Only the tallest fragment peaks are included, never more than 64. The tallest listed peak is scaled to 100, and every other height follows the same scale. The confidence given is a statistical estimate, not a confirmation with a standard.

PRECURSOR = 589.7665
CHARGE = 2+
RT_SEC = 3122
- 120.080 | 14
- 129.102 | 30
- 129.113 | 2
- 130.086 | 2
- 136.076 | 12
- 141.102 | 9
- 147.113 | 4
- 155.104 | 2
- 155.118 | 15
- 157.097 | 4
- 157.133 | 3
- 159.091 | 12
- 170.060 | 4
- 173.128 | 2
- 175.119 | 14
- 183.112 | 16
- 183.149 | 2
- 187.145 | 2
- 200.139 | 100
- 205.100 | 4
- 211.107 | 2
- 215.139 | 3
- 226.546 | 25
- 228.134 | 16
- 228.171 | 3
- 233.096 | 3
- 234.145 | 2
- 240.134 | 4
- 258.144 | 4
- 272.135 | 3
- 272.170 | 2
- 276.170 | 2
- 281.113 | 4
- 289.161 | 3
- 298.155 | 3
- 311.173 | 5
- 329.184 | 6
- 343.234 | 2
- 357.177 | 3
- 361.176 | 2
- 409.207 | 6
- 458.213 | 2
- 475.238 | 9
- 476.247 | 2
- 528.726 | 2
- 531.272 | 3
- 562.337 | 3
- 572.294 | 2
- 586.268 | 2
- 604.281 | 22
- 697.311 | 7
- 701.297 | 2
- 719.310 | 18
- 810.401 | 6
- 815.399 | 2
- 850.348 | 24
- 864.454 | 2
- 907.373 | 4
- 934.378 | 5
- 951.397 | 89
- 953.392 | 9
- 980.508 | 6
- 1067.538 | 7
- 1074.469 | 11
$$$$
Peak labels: 175.119 -> y1 | 289.161 -> y2 | 475.238 -> y3 | 604.281 -> y4 | 719.310 -> y5 | 850.348 -> y6 | 951.397 -> y7 | 228.134 -> b2 | 329.184 -> b3 | 272.135 -> y2-17 | 458.213 -> y3-17 | 586.268 -> y4-18 | 701.297 -> y5-18 | 934.378 -> y7-17 | 211.107 -> b2-17 | 311.173 -> b3-18 | 200.139 -> a2 | 187.145 -> int. IT-28 | 205.100 -> int. TM-28 | 215.139 -> int. IT | 233.096 -> int. TM | 129.113 -> immonium R | 159.091 -> immonium W
Best match: NITMDEWNR
Estimated confidence: firm, 99%
Calculated mass: 1177.5186 Da
Precursor mass error: -0.1 ppm
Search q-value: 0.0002
Protein: PpiC domain-containing protein (Ferpe_0049, H9U9L8)
Location: 30-38
Precursor neutral mass: 1177.518 Da

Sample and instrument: Species: Fervidobacterium pennivorans DSM 9078. Protease used: trypsin. Run on Orbitrap Exploris 480.